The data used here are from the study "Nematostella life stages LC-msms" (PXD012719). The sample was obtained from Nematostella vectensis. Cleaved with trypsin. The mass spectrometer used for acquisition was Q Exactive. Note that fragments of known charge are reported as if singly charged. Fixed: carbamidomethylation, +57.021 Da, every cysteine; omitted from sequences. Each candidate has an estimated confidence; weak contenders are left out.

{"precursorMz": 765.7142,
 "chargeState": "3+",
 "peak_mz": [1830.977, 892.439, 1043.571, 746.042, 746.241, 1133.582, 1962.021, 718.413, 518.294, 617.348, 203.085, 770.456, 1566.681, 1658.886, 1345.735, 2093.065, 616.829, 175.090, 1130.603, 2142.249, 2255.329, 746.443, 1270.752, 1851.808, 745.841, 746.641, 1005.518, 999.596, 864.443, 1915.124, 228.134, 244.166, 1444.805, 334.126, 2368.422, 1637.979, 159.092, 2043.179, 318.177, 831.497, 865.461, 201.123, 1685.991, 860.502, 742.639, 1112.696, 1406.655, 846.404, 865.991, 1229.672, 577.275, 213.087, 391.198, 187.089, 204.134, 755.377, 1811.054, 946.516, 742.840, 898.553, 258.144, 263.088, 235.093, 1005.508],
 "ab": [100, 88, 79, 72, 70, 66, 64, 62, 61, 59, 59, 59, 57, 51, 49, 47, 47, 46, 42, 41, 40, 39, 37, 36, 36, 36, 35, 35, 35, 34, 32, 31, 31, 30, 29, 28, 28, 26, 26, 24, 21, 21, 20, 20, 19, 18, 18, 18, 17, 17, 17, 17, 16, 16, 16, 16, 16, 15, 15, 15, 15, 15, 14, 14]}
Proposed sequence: AMMMTACDLSAITKPWLVQK
Match probability: 0.99
PTMs: only the fixed ones | Calculated mass: 2294.1295 Da | Precursor error: -3.8 ppm | Intensity explained: 28% | Bond coverage: 10 of 19 | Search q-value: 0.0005 | Organism: Nematostella vectensis | Precursor neutral mass: 2294.121 Da | Residues the ladder does not order: A1-M2, C7-L9, S10-I12, P15-W16, L17-K20
Annotated peaks: 1830.977 [y16] | 1962.021 [y17] | 203.085 [b2] | 770.456 [y6] | 1658.886 [y14] | 2093.065 [y18] | 175.090 [a2] | 1270.752 [y11] | 999.596 [y8] | 244.166 [y4++] | 334.126 [b3] | 159.092 [imm(W)] | 865.461 [y15++] | 898.553 [y7] | 258.144 [y2-NH3]